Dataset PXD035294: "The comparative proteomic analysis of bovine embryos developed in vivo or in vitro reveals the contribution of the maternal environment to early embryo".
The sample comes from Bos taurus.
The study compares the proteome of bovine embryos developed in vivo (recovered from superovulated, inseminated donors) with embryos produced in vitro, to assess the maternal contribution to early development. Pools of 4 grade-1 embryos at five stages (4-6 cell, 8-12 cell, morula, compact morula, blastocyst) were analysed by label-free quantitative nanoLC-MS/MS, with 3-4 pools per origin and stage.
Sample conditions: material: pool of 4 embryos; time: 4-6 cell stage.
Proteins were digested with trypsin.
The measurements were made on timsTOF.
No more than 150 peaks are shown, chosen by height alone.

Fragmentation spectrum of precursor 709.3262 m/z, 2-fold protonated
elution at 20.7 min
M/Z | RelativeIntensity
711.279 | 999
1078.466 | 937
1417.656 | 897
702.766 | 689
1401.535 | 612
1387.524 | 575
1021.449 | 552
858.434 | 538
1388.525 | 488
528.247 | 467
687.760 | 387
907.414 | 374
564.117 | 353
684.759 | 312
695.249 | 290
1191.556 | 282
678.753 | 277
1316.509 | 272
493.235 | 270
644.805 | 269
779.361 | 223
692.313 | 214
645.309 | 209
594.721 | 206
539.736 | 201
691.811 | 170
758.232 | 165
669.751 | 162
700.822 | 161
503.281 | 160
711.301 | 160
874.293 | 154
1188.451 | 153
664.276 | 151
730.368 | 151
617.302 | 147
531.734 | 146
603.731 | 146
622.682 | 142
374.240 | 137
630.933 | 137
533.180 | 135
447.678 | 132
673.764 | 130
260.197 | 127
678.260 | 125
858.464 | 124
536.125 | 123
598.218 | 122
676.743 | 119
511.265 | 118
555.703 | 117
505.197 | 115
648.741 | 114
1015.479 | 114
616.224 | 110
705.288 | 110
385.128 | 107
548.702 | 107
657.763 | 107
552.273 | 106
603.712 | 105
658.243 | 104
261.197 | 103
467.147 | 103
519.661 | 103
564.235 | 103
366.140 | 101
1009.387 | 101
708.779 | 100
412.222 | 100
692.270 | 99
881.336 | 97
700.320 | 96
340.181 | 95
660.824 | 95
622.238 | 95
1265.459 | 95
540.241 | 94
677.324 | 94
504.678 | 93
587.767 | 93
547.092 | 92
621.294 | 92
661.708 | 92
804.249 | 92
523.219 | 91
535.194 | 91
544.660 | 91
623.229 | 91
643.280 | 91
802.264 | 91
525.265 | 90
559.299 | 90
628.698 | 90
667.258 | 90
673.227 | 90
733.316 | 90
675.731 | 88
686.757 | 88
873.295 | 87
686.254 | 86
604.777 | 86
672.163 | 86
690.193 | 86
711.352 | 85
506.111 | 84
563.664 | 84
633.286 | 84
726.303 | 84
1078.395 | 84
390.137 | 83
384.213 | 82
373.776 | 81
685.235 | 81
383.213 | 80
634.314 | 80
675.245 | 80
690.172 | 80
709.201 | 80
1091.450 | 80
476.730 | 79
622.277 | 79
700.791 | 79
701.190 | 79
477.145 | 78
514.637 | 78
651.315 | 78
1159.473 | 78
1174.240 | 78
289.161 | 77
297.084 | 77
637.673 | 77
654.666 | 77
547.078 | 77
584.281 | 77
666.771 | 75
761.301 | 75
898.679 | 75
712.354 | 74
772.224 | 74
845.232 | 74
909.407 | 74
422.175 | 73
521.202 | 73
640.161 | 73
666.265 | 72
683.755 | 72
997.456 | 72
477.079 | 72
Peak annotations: y2 (260.197); b3 (340.181); y3 (374.240); b5-H2O (493.235); y4 (503.281); y9++ (539.736); y9++ iso1 (540.241); y10-NH3++ (587.767); b6-H2O (621.294); b6-NH3 (622.277); y5-NH3 (633.286); y11++ (644.805); y11++ iso1 (645.309); prec-H2O++ (700.320); prec-NH3++ (700.822); y6 (779.361); y7 (907.414); y8 (1021.449); y9 (1078.466); y10 (1191.556); prec (1417.656)
Rank 1: EPIGNQEM[Oxidation]ENLK (high, 99%)
Calculated mass: 1416.6555 Da | Precursor error: -12.4 ppm | Backbone bonds with an ion: 9 of 11 | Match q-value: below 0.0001 | From protein: Golgin A3 (GOLGA3, A0AAA9SFD3) | Position in protein: 1268-1279 | Precursor neutral mass: 1416.638 Da